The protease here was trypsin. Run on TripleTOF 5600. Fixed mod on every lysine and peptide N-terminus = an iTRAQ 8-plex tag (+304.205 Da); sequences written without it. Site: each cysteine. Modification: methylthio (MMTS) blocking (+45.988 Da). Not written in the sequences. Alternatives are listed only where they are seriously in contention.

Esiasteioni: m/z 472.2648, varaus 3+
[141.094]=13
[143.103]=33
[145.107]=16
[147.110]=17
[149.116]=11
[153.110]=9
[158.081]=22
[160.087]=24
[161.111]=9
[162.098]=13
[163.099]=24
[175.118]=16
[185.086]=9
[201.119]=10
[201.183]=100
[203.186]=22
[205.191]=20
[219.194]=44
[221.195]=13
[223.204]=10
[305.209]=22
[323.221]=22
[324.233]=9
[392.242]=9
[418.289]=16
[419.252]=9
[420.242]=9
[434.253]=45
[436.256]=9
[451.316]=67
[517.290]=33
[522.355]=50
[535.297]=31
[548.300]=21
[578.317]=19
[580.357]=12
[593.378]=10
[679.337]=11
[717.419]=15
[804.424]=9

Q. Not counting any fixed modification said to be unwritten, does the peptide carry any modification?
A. No, there is none to report.

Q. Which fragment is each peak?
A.
451.316: y1
580.357: y2
434.253: y5++
419.252: b1
548.300: b2
679.337: b3
305.209: whole tag

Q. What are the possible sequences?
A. NEMVGEK [fairly high]

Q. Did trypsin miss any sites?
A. No missed cleavages.

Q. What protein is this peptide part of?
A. Histidine--tRNA ligase, cytoplasmic (HARS1, P12081), residues 251 to 257.